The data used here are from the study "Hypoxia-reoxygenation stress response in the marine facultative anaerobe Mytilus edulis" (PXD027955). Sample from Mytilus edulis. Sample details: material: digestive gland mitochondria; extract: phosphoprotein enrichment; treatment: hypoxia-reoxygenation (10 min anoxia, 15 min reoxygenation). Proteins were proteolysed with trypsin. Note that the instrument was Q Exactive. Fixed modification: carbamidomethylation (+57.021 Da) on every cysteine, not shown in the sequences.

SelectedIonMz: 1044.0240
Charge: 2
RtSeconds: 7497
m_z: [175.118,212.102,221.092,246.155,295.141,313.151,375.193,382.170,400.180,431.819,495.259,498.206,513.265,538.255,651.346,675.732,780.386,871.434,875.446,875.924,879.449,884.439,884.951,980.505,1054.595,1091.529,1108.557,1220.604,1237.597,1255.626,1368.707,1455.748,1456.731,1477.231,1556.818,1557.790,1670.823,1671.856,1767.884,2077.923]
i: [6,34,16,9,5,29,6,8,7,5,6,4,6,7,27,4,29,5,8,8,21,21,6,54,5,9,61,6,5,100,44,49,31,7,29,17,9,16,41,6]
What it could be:
- YGVPNTSLFQTVELYEAR	high
Modifications: none
Elemental formula: C95H143N23O30
Theoretical neutral mass: 2086.0371 Da
Precursor mass error: -1.8 ppm
Explained intensity: 84%
Bond coverage: 16 of 17
Observed mass: 2086.033 Da
Residues the ladder does not order: Y1-G2
Peak labels:
m/z 175.118: y1
m/z 246.155: y2
m/z 375.193: y3
m/z 538.255: y4
m/z 651.346: y5
m/z 780.386: y6
m/z 879.449: y7
m/z 980.505: y8
m/z 1108.557: y9
m/z 1255.626: y10
m/z 1368.707: y11
m/z 1455.748: y12
m/z 1556.818: y13
m/z 1670.823: y14
m/z 1767.884: y15
m/z 884.439: y15^2+
m/z 221.092: b2
m/z 1091.529: y9-17
m/z 1237.597: y10-18
m/z 875.446: y15-18^2+
m/z 875.924: y15-17^2+
m/z 212.102: int. PN
m/z 295.141: int. PNT-18
m/z 313.151: int. PNT
m/z 400.180: int. PNTS
m/z 513.265: int. PNTSL